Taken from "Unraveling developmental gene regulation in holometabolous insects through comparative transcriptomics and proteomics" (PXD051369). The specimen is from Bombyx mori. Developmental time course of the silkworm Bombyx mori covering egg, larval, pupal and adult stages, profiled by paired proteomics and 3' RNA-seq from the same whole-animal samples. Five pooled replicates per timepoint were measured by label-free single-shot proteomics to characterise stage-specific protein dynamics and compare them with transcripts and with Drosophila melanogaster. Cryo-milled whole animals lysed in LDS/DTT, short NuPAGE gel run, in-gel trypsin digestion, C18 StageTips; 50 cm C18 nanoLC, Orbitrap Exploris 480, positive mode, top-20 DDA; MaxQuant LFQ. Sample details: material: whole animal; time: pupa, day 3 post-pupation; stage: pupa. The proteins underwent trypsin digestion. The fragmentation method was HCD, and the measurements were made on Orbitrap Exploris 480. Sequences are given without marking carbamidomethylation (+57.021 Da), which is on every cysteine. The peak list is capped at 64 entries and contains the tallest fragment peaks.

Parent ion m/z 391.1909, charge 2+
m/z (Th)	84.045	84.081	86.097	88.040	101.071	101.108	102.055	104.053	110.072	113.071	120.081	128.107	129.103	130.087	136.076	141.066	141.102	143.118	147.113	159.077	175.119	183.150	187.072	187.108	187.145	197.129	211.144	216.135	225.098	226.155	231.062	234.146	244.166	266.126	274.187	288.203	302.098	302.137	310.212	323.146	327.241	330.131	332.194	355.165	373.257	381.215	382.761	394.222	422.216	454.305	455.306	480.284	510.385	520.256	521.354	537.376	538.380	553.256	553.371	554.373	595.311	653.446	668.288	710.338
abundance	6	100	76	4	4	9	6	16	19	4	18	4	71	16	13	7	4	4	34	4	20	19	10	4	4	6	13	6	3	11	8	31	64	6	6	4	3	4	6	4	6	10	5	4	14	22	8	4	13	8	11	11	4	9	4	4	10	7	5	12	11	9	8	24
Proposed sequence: AN[Deamidated]DVFSK
Confidence: high
Other contenders: -
Formula: C34H52N8O13
Precursor error: +2.4 ppm
Share of listed intensity explained: 44%
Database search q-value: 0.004
Order taken from the database: none
Peak assignments: 84.081 [imm K-NH3], 88.040 [imm D], 101.108 [imm K], 120.081 [imm F], 129.103 [y1-H2O], 130.087 [y1-NH3], 147.113 [y1], 159.077 [a2], 187.072 [b2], 216.135 [y2-H2O], 234.146 [y2], 302.098 [b3], 330.131 [int N[Deamidated]DV], 381.215 [y3], 480.284 [y4], 595.311 [y5], 710.338 [y6]